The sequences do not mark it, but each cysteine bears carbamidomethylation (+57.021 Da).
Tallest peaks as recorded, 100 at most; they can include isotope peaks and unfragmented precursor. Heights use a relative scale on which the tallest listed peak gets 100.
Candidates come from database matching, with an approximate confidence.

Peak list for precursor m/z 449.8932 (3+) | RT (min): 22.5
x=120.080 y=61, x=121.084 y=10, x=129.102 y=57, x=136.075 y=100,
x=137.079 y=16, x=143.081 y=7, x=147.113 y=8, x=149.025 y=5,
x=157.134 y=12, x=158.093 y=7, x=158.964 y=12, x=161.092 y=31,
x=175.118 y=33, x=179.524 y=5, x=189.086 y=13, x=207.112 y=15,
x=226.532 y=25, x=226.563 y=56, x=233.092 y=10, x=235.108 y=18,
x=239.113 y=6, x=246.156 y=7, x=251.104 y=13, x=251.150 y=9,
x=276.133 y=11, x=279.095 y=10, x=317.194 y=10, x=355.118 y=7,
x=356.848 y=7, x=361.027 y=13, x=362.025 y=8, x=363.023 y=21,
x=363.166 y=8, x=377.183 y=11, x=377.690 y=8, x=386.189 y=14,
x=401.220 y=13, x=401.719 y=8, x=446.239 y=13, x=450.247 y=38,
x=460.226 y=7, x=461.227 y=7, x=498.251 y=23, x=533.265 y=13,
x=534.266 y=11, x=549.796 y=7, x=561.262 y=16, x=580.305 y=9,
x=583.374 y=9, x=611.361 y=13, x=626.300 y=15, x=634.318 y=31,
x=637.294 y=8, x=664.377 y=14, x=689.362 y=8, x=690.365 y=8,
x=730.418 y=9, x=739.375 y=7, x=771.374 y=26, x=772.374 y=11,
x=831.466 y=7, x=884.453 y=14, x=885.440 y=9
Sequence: TSFQLHTSEAAR
Confidence in the match: confident
Modifications: none | Molecular formula: C57H90N18O20 | Monoisotopic mass: 1346.6579 Da | Intensity explained: 34% | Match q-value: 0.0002 | Precursor neutral mass: 1346.658 Da
Labelled peaks:
175.118,y1
246.156,y2
317.194,y3
446.239,y4
533.265,y5
634.318,y6
771.374,y7
386.189,y7^2
884.453,y8
580.305,y10^2
189.086,b2
158.093,y1-NH3
377.183,y7-H2O^2
498.251,y9-NH3^2
161.092,a2
363.166,SFQ internal
120.080,immonium F
121.084,immonium F iso1
772.374,y7 iso1

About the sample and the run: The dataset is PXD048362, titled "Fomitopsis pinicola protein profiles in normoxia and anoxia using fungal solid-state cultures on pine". The sample originates from Fomitopsis pinicola. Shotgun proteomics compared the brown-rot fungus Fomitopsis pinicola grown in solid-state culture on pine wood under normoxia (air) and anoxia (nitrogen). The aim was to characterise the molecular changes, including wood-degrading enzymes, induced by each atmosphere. Proteins were subjected to digestion with trypsin. MS used: Orbitrap Exploris 480.